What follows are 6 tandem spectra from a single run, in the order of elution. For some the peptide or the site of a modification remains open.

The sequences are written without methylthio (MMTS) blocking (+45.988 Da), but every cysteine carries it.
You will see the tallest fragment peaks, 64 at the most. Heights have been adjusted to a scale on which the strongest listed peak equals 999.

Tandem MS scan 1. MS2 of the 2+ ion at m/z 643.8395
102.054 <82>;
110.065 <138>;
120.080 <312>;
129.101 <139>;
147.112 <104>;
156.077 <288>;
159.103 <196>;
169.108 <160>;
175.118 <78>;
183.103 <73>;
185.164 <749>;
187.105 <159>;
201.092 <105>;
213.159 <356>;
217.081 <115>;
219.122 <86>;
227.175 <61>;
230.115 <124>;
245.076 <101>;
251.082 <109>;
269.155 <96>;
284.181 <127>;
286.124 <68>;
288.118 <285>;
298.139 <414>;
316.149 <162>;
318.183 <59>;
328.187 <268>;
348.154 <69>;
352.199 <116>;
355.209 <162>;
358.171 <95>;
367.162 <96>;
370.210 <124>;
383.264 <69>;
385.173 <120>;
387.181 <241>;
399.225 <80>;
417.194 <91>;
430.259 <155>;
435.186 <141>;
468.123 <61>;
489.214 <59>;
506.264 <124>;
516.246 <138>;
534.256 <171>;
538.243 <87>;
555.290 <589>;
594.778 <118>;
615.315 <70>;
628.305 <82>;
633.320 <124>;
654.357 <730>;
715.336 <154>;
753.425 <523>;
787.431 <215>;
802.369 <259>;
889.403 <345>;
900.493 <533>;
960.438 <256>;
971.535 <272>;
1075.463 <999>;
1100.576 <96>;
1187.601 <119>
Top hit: VSEAFVVGQTIH (0.99)
Annotation:
102.054 <82> imm E;
110.065 <138> ?;
120.080 <312> imm F;
129.101 <139> ?;
147.112 <104> ?;
156.077 <288> y1+;
159.103 <196> ?;
169.108 <160> ?;
175.118 <78> ?;
183.103 <73> ?;
185.164 <749> ?;
187.105 <159> b2+;
201.092 <105> ?;
213.159 <356> ?;
217.081 <115> internal SE;
219.122 <86> ?;
227.175 <61> ?;
230.115 <124> internal QT;
245.076 <101> ?;
251.082 <109> ?;
269.155 <96> ?;
284.181 <127> ?;
286.124 <68> ?;
288.118 <285> internal SEA;
298.139 <414> b3-H2O+;
316.149 <162> b3+;
318.183 <59> internal AFV;
328.187 <268> ?;
348.154 <69> internal EAF;
352.199 <116> y3-H2O+;
355.209 <162> ?;
358.171 <95> ?;
367.162 <96> ?;
370.210 <124> y3+;
383.264 <69> ?;
385.173 <120> ?;
387.181 <241> b4+;
399.225 <80> ?;
417.194 <91> ?;
430.259 <155> ?;
435.186 <141> internal SEAF;
468.123 <61> ?;
489.214 <59> ?;
506.264 <124> a5+;
516.246 <138> b5-H2O+;
534.256 <171> b5+;
538.243 <87> ?;
555.290 <589> y5+;
594.778 <118> ?;
615.315 <70> b6-H2O+;
628.305 <82> ?;
633.320 <124> b6+;
654.357 <730> y6+;
715.336 <154> ?;
753.425 <523> y7+;
787.431 <215> ?;
802.369 <259> ?;
889.403 <345> ?;
900.493 <533> y8+;
960.438 <256> ?;
971.535 <272> y9+;
1075.463 <999> ?;
1100.576 <96> y10+;
1187.601 <119> y11+

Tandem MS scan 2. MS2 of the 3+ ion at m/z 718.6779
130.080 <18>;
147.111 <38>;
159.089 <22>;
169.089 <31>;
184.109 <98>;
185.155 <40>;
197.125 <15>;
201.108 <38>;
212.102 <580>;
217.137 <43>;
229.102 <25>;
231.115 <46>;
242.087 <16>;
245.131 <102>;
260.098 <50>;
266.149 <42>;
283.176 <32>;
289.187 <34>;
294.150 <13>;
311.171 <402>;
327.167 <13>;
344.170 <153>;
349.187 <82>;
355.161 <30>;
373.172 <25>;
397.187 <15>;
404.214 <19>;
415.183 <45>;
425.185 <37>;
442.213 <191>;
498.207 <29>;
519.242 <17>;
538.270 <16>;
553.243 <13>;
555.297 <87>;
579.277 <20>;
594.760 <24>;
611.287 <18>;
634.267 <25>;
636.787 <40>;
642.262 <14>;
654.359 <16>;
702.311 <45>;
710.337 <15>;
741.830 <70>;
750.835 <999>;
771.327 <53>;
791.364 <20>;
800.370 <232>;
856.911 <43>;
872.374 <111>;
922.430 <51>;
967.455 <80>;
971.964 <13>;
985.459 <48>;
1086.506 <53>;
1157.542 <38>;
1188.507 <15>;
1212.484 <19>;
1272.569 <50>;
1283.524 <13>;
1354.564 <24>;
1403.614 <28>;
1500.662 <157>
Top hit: [Delta:H(2)C(2)]-ANVMLVPMDATITHDDDAAK (0.85)
Annotation:
130.080 <18> ?;
147.111 <38> y1+;
159.089 <22> ?;
169.089 <31> ?;
184.109 <98> a2+;
185.155 <40> ?;
197.125 <15> ?;
201.108 <38> internal PM-CO;
212.102 <580> b2+;
217.137 <43> internal ML-CO;
229.102 <25> internal PM;
231.115 <46> internal VM;
242.087 <16> ?;
245.131 <102> internal ML;
260.098 <50> ?;
266.149 <42> ?;
283.176 <32> a3+;
289.187 <34> y3+;
294.150 <13> ?;
311.171 <402> b3+;
327.167 <13> ?;
344.170 <153> ?;
349.187 <82> ?;
355.161 <30> ?;
373.172 <25> ?;
397.187 <15> ?;
404.214 <19> y4+;
415.183 <45> ?;
425.185 <37> b4-NH3+;
442.213 <191> b4+;
498.207 <29> ?;
519.242 <17> y5+;
538.270 <16> b5-NH3+;
553.243 <13> ?;
555.297 <87> b5+;
579.277 <20> y11++;
594.760 <24> ?;
611.287 <18> ?;
634.267 <25> y6+;
636.787 <40> y12++;
642.262 <14> ?;
654.359 <16> b6+;
702.311 <45> y13++;
710.337 <15> ?;
741.830 <70> y14-H2O++;
750.835 <999> y14++;
771.327 <53> y7+;
791.364 <20> y15-H2O++;
800.370 <232> y15++;
856.911 <43> y16++;
872.374 <111> y8+;
922.430 <51> y17++;
967.455 <80> y9-H2O+;
971.964 <13> y18++;
985.459 <48> y9+;
1086.506 <53> y10+;
1157.542 <38> y11+;
1188.507 <15> ?;
1212.484 <19> ?;
1272.569 <50> y12+;
1283.524 <13> ?;
1354.564 <24> ?;
1403.614 <28> y13+;
1500.662 <157> y14+

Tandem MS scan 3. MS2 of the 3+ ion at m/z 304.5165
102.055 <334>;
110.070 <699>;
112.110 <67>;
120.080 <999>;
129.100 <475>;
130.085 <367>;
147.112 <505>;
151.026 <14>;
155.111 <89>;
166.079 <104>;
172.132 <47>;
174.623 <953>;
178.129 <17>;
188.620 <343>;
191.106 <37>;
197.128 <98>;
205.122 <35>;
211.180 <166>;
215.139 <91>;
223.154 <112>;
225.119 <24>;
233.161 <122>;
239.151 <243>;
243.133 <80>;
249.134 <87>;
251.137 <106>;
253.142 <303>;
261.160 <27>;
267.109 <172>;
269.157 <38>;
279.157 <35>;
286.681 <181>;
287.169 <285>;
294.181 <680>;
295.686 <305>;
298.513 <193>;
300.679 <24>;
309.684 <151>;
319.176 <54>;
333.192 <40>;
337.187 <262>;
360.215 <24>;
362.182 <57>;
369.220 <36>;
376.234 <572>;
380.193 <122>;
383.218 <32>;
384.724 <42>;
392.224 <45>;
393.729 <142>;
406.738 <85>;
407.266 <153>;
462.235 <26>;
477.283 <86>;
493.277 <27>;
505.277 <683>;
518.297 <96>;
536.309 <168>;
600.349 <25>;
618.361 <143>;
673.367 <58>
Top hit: [Delta:H(2)C(2)]-VLHELFK (0.90)
Annotation:
102.055 <334> imm E;
110.070 <699> imm H;
112.110 <67> ?;
120.080 <999> imm F;
129.100 <475> ?;
130.085 <367> y1-NH3+;
147.112 <505> y1+;
151.026 <14> ?;
155.111 <89> ?;
166.079 <104> ?;
172.132 <47> ?;
174.623 <953> ?;
178.129 <17> ?;
188.620 <343> b3++;
191.106 <37> ?;
197.128 <98> ?;
205.122 <35> ?;
211.180 <166> a2+;
215.139 <91> internal EL-CO;
223.154 <112> ?;
225.119 <24> ?;
233.161 <122> ?;
239.151 <243> ?;
243.133 <80> internal EL;
249.134 <87> ?;
251.137 <106> ?;
253.142 <303> b4++;
261.160 <27> internal LF;
267.109 <172> internal HE;
269.157 <38> ?;
279.157 <35> ?;
286.681 <181> ?;
287.169 <285> ?;
294.181 <680> y2+;
295.686 <305> ?;
298.513 <193> precursor-H2O+++;
300.679 <24> b5-H2O++;
309.684 <151> b5++;
319.176 <54> ?;
333.192 <40> ?;
337.187 <262> y5++;
360.215 <24> ?;
362.182 <57> internal LHE-H2O;
369.220 <36> ?;
376.234 <572> b3+;
380.193 <122> internal LHE;
383.218 <32> b6++;
384.724 <42> y6-H2O++;
392.224 <45> ?;
393.729 <142> y6++;
406.738 <85> ?;
407.266 <153> y3+;
462.235 <26> ?;
477.283 <86> a4+;
493.277 <27> internal LHEL;
505.277 <683> b4+;
518.297 <96> y4-H2O+;
536.309 <168> y4+;
600.349 <25> b5-H2O+;
618.361 <143> b5+;
673.367 <58> y5+

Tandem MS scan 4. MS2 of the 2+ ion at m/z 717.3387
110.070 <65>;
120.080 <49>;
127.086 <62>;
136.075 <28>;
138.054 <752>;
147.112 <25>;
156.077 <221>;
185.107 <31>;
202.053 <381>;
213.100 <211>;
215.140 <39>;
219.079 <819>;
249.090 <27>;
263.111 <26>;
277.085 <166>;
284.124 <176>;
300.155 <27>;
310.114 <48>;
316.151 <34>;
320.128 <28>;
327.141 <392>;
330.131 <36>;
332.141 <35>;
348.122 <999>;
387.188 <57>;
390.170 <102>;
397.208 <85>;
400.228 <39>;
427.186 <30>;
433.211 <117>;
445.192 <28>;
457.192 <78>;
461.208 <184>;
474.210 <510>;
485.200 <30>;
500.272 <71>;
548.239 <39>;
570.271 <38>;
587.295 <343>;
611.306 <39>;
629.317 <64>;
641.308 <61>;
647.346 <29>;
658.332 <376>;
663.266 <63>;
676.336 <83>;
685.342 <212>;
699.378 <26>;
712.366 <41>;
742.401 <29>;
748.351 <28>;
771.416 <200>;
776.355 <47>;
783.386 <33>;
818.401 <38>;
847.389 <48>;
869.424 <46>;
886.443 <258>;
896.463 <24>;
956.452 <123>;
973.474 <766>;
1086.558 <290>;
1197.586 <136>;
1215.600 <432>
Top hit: AM[Oxidation]ELSDLALFNGH (0.99)
Annotation:
110.070 <65> imm H;
120.080 <49> imm F;
127.086 <62> ?;
136.075 <28> ?;
138.054 <752> ?;
147.112 <25> ?;
156.077 <221> y1+;
185.107 <31> ?;
202.053 <381> ?;
213.100 <211> y2+;
215.140 <39> ?;
219.079 <819> b2+;
249.090 <27> internal M[Oxidation]E-CO;
263.111 <26> ?;
277.085 <166> internal M[Oxidation]E;
284.124 <176> b3-CH4SO+;
300.155 <27> internal DLA;
310.114 <48> y3-NH3+;
316.151 <34> internal LSD;
320.128 <28> a3+;
327.141 <392> y3+;
330.131 <36> ?;
332.141 <35> ?;
348.122 <999> b3+;
387.188 <57> internal SDLA;
390.170 <102> internal M[Oxidation]EL;
397.208 <85> b4-CH4SO+;
400.228 <39> ?;
427.186 <30> ?;
433.211 <117> a4+;
445.192 <28> internal ELSD;
457.192 <78> ?;
461.208 <184> b4+;
474.210 <510> y4+;
485.200 <30> ?;
500.272 <71> ?;
548.239 <39> b5+;
570.271 <38> y5-NH3+;
587.295 <343> y5+;
611.306 <39> ?;
629.317 <64> ?;
641.308 <61> y6-NH3+;
647.346 <29> ?;
658.332 <376> y6+;
663.266 <63> b6+;
676.336 <83> ?;
685.342 <212> precursor-CH4SO++;
699.378 <26> ?;
712.366 <41> ?;
742.401 <29> ?;
748.351 <28> a7+;
771.416 <200> y7+;
776.355 <47> b7+;
783.386 <33> b8-CH4SO+;
818.401 <38> ?;
847.389 <48> b8+;
869.424 <46> y8-NH3+;
886.443 <258> y8+;
896.463 <24> ?;
956.452 <123> y9-NH3+;
973.474 <766> y9+;
1086.558 <290> y10+;
1197.586 <136> y11-H2O+;
1215.600 <432> y11+

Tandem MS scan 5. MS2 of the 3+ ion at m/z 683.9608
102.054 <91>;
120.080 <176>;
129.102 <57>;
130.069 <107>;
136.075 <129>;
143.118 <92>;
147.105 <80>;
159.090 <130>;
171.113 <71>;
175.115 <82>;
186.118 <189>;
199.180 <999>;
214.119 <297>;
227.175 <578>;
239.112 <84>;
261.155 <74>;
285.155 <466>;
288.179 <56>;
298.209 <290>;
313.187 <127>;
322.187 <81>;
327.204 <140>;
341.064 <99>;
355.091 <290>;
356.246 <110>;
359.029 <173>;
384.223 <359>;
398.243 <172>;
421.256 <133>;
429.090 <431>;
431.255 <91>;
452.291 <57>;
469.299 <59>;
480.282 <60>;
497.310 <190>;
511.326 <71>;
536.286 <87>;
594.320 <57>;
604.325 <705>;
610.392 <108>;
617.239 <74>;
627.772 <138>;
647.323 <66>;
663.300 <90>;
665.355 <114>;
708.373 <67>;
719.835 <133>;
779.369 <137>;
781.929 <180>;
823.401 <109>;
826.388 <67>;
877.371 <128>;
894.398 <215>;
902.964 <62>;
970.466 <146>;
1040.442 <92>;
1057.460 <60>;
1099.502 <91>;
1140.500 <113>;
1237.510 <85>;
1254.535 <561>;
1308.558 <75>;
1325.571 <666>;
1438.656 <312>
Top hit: AM[Oxidation]ETWWEEFDNYGLNK selected as M+1 (0.55); alternatively AMETW[Oxidation]WEEFDNYGLNK selected as M+1 (0.30)
The doubt is over which residue is modified.
Annotation, assuming the first:
102.054 <91> imm E;
120.080 <176> imm F;
129.102 <57> y1-H2O+;
130.069 <107> ?;
136.075 <129> imm Y;
143.118 <92> ?;
147.105 <80> ?;
159.090 <130> imm W;
171.113 <71> ?;
175.115 <82> ?;
186.118 <189> ?;
199.180 <999> ?;
214.119 <297> ?;
227.175 <578> ?;
239.112 <84> ?;
261.155 <74> y2+;
285.155 <466> ?;
288.179 <56> ?;
298.209 <290> ?;
313.187 <127> ?;
322.187 <81> ?;
327.204 <140> ?;
341.064 <99> ?;
355.091 <290> ?;
356.246 <110> ?;
359.029 <173> ?;
384.223 <359> ?;
398.243 <172> ?;
421.256 <133> ?;
429.090 <431> ?;
431.255 <91> y4+;
452.291 <57> ?;
469.299 <59> ?;
480.282 <60> ?;
497.310 <190> ?;
511.326 <71> ?;
536.286 <87> ?;
594.320 <57> y5+;
604.325 <705> ?;
610.392 <108> ?;
617.239 <74> b5-H2O+;
627.772 <138> ?;
647.323 <66> ?;
663.300 <90> ?;
665.355 <114> ?;
708.373 <67> y6+;
719.835 <133> ?;
779.369 <137> ?;
781.929 <180> ?;
823.401 <109> y7+;
826.388 <67> ?;
877.371 <128> ?;
894.398 <215> ?;
902.964 <62> ?;
970.466 <146> y8+;
1040.442 <92> ?;
1057.460 <60> ?;
1099.502 <91> y9+;
1140.500 <113> ?;
1237.510 <85> ?;
1254.535 <561> ?;
1308.558 <75> ?;
1325.571 <666> ?;
1438.656 <312> ?

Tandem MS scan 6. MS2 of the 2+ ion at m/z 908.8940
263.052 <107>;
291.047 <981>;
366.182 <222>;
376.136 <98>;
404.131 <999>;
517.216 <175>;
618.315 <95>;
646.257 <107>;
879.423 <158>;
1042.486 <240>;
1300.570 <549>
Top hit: [Delta:H(2)C(2)]-CDLLEEYNFNEDLK (0.90)
Annotation:
263.052 <107> a2+;
291.047 <981> b2+;
366.182 <222> ?;
376.136 <98> a3+;
404.131 <999> b3+;
517.216 <175> b4+;
618.315 <95> y5+;
646.257 <107> b5+;
879.423 <158> y7+;
1042.486 <240> y8+;
1300.570 <549> y10+

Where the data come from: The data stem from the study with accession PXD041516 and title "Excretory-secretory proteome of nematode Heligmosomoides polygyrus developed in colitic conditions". The sample is from Heligmosomoides polygyrus bakeri. L4 larvae collected 6 days post infection, cultured in vitro by sex; excretory-secretory proteins trypsin digested; LC-MS/MS on LTQ Orbitrap Elite (HCD); Mascot search against NCBInr Nematoda. The sample: material: excretory-secretory products; time: L4 stage (6 days post infection). The protease used was trypsin. Run on LTQ Orbitrap Elite.